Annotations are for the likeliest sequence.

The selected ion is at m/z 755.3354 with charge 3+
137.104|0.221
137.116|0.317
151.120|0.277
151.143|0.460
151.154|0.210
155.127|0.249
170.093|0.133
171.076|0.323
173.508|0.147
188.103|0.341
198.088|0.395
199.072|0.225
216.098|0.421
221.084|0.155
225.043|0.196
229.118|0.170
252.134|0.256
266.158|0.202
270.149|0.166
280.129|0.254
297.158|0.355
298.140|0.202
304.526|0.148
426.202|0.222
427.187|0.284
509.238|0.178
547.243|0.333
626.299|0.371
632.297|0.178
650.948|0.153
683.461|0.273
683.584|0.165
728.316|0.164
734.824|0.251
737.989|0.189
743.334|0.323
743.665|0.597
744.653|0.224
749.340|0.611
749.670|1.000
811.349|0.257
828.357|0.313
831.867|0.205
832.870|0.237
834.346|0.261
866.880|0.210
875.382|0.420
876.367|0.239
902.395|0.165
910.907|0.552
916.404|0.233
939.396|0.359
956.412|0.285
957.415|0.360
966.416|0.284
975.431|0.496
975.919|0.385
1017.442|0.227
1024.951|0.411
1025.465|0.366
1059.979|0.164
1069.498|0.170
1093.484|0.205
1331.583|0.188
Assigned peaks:
155.13 → y1+ +K(+8.01)
626.30 → y5+
828.36 → y7+ +SD
956.41 → y8+ +Q
1093.48 → y9+ +H
547.24 → y9++
1331.58 → y11+ +TH
734.82 → y12++ +H
831.87 → y14++ +GH
875.38 → y15++ +S
910.91 → y16++ +A
975.43 → y17++ +E
1024.95 → y18++ +V
216.10 → b2+ +QS
137.12 → y1-H2O+
266.16 → y2-H2O+
939.40 → y8-NH3+
902.40 → y16-NH3++
966.42 → y17-H2O++
198.09 → b2-H2O+
199.07 → b2-NH3+
297.16 → b3-H2O+
298.14 → b3-NH3+
426.20 → b4-H2O+
427.19 → b4-NH3+
1017.44 → b10-NH3+
188.10 → a2+
749.34 → precursor-H2O+++
229.12 → internal-VE
749.67 → precursor-H2O+++ isotope
975.92 → y17++ isotope
1025.47 → y18++ isotope
Proposed peptide: QSVEASGHHTHHQSDNNNEK(+8.01)
Confidence: 0.99
PTMs: a heavy SILAC label on K20
Chemical formula: C83[13C]6H134N32[15N]2O36
Monoisotopic mass: 2262.9842 Da
Matched intensity: 59%
Bond coverage: 12 of 19
Organism: Homo sapiens
Observed mass: 2262.984 Da
Stretches of unproven order: Q1-S2, G7-H8, T10-H11, S14-D15, N16-E19

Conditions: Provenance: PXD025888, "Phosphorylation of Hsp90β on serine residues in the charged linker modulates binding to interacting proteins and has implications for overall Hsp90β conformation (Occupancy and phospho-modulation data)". The sample was obtained from Homo sapiens. The spectra were recorded on Orbitrap Fusion.